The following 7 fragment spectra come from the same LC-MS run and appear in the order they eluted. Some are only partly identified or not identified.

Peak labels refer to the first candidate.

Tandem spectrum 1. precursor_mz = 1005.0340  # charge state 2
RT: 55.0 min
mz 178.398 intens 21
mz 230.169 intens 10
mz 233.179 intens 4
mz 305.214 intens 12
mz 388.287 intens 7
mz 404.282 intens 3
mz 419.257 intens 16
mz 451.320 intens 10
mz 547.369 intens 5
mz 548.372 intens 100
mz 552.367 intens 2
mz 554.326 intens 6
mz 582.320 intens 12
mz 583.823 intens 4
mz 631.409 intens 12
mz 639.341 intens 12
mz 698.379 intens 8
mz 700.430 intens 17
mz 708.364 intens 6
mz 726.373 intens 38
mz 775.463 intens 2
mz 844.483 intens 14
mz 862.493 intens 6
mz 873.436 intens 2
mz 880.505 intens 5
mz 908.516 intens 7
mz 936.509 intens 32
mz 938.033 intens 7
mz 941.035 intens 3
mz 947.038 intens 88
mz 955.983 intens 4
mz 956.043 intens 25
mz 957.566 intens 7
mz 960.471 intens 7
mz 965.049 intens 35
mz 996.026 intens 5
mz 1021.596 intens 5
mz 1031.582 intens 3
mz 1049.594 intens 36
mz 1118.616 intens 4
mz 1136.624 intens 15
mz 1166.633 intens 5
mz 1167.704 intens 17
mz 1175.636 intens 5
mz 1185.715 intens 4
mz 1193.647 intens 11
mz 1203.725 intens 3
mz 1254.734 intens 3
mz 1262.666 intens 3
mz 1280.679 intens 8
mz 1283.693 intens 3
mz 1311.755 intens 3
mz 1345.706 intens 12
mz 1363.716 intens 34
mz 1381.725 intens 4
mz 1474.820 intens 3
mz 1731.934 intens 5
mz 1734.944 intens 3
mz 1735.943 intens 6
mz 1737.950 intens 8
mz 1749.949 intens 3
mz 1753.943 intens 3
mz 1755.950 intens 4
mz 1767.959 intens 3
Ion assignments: {"y1 +K(tmtpro)": 451.320, "y2 +P": 548.372, "y5 +GST(ph)": 873.436, "y6 +S": 960.471, "y9 +PLI": 1283.693, "b1 +(tmtpro)-N": 419.257, "b2 +Y": 582.320, "b3 +G": 639.341, "b4 +S": 726.373, "b6 +PL": 936.509, "b7 +I": 1049.594, "b8 +S": 1136.624, "b9 +G": 1193.647, "b10 +S": 1280.679, "y3-H3PO4": 631.409, "y5-H3PO4": 775.463, "y6-H3PO4": 862.493, "y9-H3PO4": 1185.715, "b4-H2O": 708.364, "b7-H2O": 1031.582, "b8-H2O": 1118.616, "b9-H2O": 1175.636, "b10-H2O": 1262.666, "b11-H3PO4": 1363.716, "a2": 554.326, "a4": 698.379, "a6": 908.516, "a7": 1021.596, "precursor-H3PO4(2+)": 956.043, "precursor-H2O(2+)": 996.026, "cleaved tag": 305.214}
Proposed peptide: (tmtpro)-NYGSPLISGST(ph)PK(tmtpro) - 99%

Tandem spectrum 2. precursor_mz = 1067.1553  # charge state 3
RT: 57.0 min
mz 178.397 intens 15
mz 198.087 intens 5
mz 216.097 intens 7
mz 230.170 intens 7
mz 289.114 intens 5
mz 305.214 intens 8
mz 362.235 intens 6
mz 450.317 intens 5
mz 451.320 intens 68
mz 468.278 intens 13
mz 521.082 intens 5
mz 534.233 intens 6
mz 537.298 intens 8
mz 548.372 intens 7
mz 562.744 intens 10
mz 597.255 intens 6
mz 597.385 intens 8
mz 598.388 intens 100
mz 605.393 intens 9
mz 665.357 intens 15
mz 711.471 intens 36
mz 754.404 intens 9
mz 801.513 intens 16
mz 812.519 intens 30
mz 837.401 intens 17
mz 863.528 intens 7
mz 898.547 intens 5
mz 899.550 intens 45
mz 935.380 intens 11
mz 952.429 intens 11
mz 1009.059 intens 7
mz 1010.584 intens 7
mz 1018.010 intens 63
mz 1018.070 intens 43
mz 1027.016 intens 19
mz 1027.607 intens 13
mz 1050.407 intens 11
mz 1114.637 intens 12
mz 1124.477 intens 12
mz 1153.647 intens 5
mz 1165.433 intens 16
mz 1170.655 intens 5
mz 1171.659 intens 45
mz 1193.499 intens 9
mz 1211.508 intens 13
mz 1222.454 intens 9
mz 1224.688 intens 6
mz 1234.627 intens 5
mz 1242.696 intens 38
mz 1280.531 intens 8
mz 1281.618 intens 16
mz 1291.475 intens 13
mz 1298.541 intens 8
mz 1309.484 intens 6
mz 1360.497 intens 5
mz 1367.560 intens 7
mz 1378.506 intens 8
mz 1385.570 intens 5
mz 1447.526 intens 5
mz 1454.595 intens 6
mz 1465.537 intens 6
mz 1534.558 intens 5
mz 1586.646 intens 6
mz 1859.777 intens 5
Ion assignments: {"y1 +K(tmtpro)": 451.320, "y2 +F": 598.388, "y3 +L": 711.471, "y4 +T": 812.519, "y5 +S": 899.550, "y6 +Q": 1027.607, "y7 +S": 1114.637, "y8 +G": 1171.659, "y9 +A": 1242.696, "y19(2+)": 1018.010, "b1 +(tmtpro)-Y": 468.278, "b5": 935.380, "b6 +D": 1050.407, "b7 +D": 1165.433, "b8 +G": 1222.454, "b9 +S": 1309.484, "y6-NH3": 1010.584, "y8-H2O": 1153.647, "y9-H2O": 1224.688, "b2-H3PO4": 537.298, "b3-H3PO4": 665.357, "b5-H3PO4": 837.401, "b6-H3PO4": 952.429, "b8-H3PO4": 1124.477, "b9-H3PO4": 1211.508, "b9-H2O": 1291.475, "b10-H3PO4": 1298.541, "b10-H2O": 1378.506, "b11-H3PO4": 1385.570, "b11-H2O": 1465.537, "b14-H3PO4": 1586.646, "b17-H3PO4": 1859.777, "SQ-H2O internal": 198.087, "SQ internal": 216.097, "SSGG internal": 289.114, "cleaved tag": 305.214}
Proposed peptide: (tmtpro)-YS(ph)QGDDDGSSSSGGSSVAGSQSTLFK(tmtpro) - 99%

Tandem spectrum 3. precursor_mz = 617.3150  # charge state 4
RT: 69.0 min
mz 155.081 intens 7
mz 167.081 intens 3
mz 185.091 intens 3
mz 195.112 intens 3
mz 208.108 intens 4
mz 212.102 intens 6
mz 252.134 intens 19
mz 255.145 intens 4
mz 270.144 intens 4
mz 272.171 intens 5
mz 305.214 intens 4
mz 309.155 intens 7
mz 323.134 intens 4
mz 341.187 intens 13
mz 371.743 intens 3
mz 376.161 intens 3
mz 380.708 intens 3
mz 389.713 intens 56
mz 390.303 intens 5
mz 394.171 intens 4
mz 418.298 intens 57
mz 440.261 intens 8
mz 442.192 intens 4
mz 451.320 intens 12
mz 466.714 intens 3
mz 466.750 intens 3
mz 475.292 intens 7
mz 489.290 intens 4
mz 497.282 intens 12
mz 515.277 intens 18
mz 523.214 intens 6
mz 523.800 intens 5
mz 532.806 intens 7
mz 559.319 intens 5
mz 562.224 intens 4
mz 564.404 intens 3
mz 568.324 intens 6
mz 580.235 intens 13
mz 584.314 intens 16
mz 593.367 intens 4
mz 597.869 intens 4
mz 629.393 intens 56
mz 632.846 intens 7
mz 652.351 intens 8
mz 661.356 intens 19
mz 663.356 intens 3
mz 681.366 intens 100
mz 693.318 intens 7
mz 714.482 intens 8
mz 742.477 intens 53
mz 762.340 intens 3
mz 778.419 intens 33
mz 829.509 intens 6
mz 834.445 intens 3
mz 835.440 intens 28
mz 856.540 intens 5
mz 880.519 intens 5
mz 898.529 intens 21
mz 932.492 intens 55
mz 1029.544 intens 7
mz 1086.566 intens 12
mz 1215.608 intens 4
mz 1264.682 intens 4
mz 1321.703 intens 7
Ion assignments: {"y2 +PR": 272.171, "y4 +PA": 440.261, "y5 +G": 497.282, "y6 +S": 584.314, "y7 +P": 681.366, "y7(2+)": 341.187, "y8 +P": 778.419, "y8(2+)": 389.713, "y9 +G": 835.440, "y10 +P": 932.492, "y10(2+)": 466.750, "y11 +P": 1029.544, "y11(2+)": 515.277, "y12 +G": 1086.566, "y13 +E": 1215.608, "b1 +(tmtpro)-L": 418.298, "b3 +PN": 629.393, "b4 +L": 742.477, "b5 +S": 829.509, "y2-NH3": 255.145, "y7-H2O": 663.356, "y8-H2O(2+)": 380.708, "b6-H3PO4": 898.529, "a1": 390.303, "a4": 714.482, "GP internal": 155.081, "PS-H2O internal": 167.081, "PS internal": 185.091, "PP internal": 195.112, "PN internal": 212.102, "GPP internal": 252.134, "GPPG internal": 309.155, "PSAEG internal": 442.192, "cleaved tag": 305.214}
Proposed peptide: (tmtpro)-LPNLSS(ph)PSAEGPPGPPSGPAPR - 90% / (tmtpro)-LPNLSSPS(ph)AEGPPGPPSGPAPR - 5%

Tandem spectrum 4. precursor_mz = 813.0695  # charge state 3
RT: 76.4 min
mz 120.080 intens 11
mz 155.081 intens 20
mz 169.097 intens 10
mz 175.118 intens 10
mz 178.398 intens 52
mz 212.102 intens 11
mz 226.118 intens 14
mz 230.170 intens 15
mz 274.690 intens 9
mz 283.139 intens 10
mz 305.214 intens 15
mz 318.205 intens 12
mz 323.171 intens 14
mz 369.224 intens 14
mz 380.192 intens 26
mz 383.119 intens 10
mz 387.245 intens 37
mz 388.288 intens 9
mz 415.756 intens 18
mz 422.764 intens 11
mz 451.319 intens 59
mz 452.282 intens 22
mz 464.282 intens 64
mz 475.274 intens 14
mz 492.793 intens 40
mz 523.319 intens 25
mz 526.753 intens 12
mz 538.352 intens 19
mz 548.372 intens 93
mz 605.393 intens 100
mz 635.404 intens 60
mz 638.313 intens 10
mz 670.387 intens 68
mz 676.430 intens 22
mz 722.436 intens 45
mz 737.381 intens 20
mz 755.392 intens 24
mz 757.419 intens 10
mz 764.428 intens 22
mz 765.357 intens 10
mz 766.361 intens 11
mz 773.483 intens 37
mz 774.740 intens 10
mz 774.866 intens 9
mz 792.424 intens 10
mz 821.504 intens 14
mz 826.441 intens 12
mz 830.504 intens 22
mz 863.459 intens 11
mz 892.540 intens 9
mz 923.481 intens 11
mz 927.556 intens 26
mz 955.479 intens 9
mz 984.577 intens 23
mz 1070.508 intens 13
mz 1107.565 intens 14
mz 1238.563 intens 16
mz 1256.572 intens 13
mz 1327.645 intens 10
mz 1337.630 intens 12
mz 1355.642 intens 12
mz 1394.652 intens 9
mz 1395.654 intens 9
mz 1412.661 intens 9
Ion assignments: {"y1 +K(tmtpro)": 451.319, "y2 +P": 548.372, "y2(2+)": 274.690, "y3 +G": 605.393, "y4 +A": 676.430, "y5 +P": 773.483, "y5(2+)": 387.245, "y6 +G": 830.504, "y6(2+)": 415.756, "y7 +P": 927.556, "y7(2+)": 464.282, "y8 +G": 984.577, "y8(2+)": 492.793, "b1 +(tmtpro)-F": 452.282, "b2 +A": 523.319, "b3 +F": 670.387, "b4 +S": 757.419, "b5-H3PO4": 826.441, "b6-H3PO4": 955.479, "b7-H3PO4": 1070.508, "b9-H3PO4": 1256.572, "b10-H3PO4": 1355.642, "b11-H3PO4": 1412.661, "GP internal": 155.081, "PA internal": 169.097, "GPG internal": 212.102, "GPA internal": 226.118, "GPAG internal": 283.139, "PGPA internal": 323.171, "PGPAG internal": 380.192, "Imm-F": 120.080, "cleaved tag": 305.214}
Proposed peptide: (tmtpro)-FAFSS(ph)EDEGVGPGPAGPK(tmtpro) - 95%

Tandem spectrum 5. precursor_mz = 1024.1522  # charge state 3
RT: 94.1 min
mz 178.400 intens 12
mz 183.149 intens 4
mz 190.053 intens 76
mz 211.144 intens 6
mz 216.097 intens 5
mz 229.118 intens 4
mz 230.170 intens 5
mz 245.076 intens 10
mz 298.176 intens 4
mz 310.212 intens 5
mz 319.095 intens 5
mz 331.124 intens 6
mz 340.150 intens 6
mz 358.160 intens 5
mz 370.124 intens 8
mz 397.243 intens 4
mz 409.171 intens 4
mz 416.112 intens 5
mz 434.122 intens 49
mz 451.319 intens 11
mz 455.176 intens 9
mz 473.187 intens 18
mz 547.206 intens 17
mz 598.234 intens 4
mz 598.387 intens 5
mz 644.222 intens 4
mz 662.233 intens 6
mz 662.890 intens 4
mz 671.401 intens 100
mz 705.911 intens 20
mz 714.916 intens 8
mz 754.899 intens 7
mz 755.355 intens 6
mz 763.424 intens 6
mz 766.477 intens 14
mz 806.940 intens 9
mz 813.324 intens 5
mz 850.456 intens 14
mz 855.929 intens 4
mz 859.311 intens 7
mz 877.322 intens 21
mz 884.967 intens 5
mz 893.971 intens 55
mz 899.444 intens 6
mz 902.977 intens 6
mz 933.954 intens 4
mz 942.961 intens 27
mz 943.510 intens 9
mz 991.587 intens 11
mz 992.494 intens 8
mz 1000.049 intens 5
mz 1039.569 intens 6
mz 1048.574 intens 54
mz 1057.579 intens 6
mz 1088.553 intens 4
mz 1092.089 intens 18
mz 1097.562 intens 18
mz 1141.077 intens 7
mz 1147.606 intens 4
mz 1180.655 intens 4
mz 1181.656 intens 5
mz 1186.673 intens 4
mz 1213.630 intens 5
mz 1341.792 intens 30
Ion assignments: {"y1 +K(tmtpro)": 451.319, "y2 +F": 598.387, "y4 +PA": 766.477, "y6 +PQ": 991.587, "y9 +PPR": 1341.792, "y9(2+)": 671.401, "y10(2+) +S(ph)": 754.899, "y12(2+) +SD": 855.929, "y13(2+) +S": 899.444, "y14(2+) +S": 942.961, "y15(2+) +V": 992.494, "y17(2+) +PL": 1097.562, "y18(2+) +S": 1141.077, "b1 +(ac)-M(ox)": 190.053, "b2 +E": 319.095, "b3 +D": 434.122, "b4 +L": 547.206, "b5 +D": 662.233, "b7 +QS": 877.322, "y9-NH3(2+)": 662.890, "y10-H3PO4(2+)": 705.911, "y11-H3PO4(2+)": 763.424, "y12-H3PO4(2+)": 806.940, "y13-H3PO4(2+)": 850.456, "y14-H3PO4(2+)": 893.971, "y14-H2O(2+)": 933.954, "y15-H3PO4(2+)": 943.510, "y16-H3PO4(2+)": 1000.049, "y17-H3PO4(2+)": 1048.574, "y17-H2O(2+)": 1088.553, "y18-H3PO4(2+)": 1092.089, "y20-H3PO4(2+)": 1213.630, "b3-CH4SO": 370.124, "b3-H2O": 416.112, "b5-CH4SO": 598.234, "b5-H2O": 644.222, "b7-CH4SO": 813.324, "b7-H2O": 859.311, "PL-CO internal": 183.149, "PL internal": 211.144, "QS internal": 216.097, "DL internal": 229.118, "ED internal": 245.076, "SPL internal": 298.176, "PLV internal": 310.212, "DQS internal": 331.124, "EDL-H2O internal": 340.150, "EDL internal": 358.160, "SPLV internal": 397.243, "EDLD internal": 473.187}
Proposed peptide: (ac)-M(ox)EDLDQSPLVSSSDS(ph)PPRPQPAFK(tmtpro) - 99%

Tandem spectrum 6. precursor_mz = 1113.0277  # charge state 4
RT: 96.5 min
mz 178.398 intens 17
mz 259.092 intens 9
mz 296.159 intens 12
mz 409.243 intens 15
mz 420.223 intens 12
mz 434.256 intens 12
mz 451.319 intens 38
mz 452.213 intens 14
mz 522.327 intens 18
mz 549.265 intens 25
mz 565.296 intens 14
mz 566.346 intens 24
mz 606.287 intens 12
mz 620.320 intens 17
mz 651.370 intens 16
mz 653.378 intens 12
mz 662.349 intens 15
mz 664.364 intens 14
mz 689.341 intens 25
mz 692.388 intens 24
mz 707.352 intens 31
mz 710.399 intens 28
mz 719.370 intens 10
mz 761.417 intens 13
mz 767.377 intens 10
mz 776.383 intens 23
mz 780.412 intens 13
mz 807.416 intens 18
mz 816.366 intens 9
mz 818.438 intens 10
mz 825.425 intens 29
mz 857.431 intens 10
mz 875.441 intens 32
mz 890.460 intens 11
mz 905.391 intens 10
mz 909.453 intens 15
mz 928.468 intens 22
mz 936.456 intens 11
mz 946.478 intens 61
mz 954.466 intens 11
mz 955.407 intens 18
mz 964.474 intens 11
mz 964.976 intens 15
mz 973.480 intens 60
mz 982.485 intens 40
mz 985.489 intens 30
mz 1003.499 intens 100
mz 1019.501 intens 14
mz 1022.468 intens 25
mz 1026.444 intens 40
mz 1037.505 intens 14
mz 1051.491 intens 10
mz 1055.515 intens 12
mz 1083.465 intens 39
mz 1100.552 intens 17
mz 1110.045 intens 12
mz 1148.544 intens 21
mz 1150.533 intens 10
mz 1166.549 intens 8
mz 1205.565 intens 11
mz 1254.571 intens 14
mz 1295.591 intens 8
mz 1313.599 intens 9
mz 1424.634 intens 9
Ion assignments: {"y1 +K(tmtpro)": 451.319, "y2 +D": 566.346, "y3 +S": 653.378, "y4 +G": 710.399, "y5 +D": 825.425, "y6 +E": 954.466, "y7 +T": 1055.515, "y9 +EE": 1313.599, "y15(2+)": 982.485, "y18(2+) +PSA": 1110.045, "b1 +(tmtpro)-E": 434.256, "b3 +GE": 620.320, "b6 +S(ph)PA": 955.407, "b7 +A": 1026.444, "b8 +G": 1083.465, "y4-H2O": 692.388, "y5-H2O": 807.416, "y6-H2O": 936.456, "y7-H2O": 1037.505, "y8-H2O": 1166.549, "y9-H2O": 1295.591, "y10-H2O": 1424.634, "y15-H2O(2+)": 973.480, "b4-H3PO4": 689.341, "b6-H3PO4": 857.431, "b7-H3PO4": 928.468, "b8-H3PO4": 985.489, "EE internal": 259.092, "PPT internal": 296.159, "PPTL internal": 409.243, "PPPQ internal": 420.223, "PPQE internal": 452.213, "PPTLL internal": 522.327, "PPPQE internal": 549.265, "PPQEL internal": 565.296, "PPTLLE internal": 651.370, "PPPQEL internal": 662.349, "PPQELV internal": 664.364}
Proposed peptide: (tmtpro)-EGES(ph)PAAGPPPQELVEEEPSAPPTLLEEETEDGSDK(tmtpro) - 40% / (tmtpro)-EGESPAAGPPPQELVEEEPSAPPT(ph)LLEEETEDGSDK(tmtpro) - 25% / (tmtpro)-EGESPAAGPPPQELVEEEPS(ph)APPTLLEEETEDGSDK(tmtpro) - 15% / (tmtpro)-EGESPAAGPPPQELVEEEPSAPPTLLEEET(ph)EDGSDK(tmtpro) - 5%

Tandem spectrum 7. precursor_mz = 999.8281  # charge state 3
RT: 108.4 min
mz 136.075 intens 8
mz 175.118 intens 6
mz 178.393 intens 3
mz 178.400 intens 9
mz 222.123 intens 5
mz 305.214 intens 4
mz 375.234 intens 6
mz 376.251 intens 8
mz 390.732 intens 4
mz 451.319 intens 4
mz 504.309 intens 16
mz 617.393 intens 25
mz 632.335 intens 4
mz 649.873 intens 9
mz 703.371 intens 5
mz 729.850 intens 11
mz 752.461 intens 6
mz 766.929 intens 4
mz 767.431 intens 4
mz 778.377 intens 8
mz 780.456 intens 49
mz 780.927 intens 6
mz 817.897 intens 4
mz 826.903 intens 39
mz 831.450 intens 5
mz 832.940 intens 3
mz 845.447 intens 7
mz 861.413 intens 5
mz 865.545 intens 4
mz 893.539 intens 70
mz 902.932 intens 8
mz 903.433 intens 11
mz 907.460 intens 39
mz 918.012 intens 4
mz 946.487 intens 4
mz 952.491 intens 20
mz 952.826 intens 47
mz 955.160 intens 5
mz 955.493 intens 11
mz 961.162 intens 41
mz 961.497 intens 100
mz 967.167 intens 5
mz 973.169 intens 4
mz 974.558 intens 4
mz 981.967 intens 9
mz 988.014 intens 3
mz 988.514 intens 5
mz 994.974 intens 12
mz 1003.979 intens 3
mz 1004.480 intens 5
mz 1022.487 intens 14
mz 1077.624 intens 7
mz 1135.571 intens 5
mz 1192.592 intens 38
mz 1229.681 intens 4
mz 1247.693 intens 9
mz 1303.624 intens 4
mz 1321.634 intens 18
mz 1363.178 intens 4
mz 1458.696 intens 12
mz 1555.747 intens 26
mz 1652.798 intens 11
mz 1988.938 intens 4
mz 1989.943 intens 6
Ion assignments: {"y1 +R": 175.118, "y3 +LS": 375.234, "y5 +QE": 632.335, "y6 +A": 703.371, "y8 +GF": 907.460, "y9 +D": 1022.487, "y10 +L": 1135.571, "y11 +G": 1192.592, "y12 +E": 1321.634, "y13 +H": 1458.696, "y13(2+)": 729.850, "y14 +P": 1555.747, "y14(2+)": 778.377, "y15 +P": 1652.798, "y15(2+)": 826.903, "b1 +(tmtpro)-A": 376.251, "b2 +Q": 504.309, "b3 +L": 617.393, "b4 +Y": 780.456, "b5 +L": 893.539, "b7 +PS": 1077.624, "b13(2+)": 903.433, "y9-H2O": 1004.480, "y12-H2O": 1303.624, "y15-H2O(2+)": 817.897, "y16-H3PO4(2+)": 861.413, "y19-H3PO4(2+)": 1003.979, "b9-H3PO4": 1247.693, "b23-H3PO4(2+)": 1363.178, "a4": 752.461, "a5": 865.545, "precursor-H3PO4(3+)": 967.167, "Imm-Y": 136.075, "cleaved tag": 305.214}
Proposed peptide: (tmtpro)-AQLYLPSTS(ph)PPHEGLDGFAQELSR - 98%

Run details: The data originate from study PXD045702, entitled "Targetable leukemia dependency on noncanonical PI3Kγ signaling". The analysed material came from Homo sapiens. Conditions of this sample: extract: phosphopeptide enrichment (Fe-NTA). The sample was digested using trypsin. Run on Orbitrap Fusion Lumos, fragmented with HCD.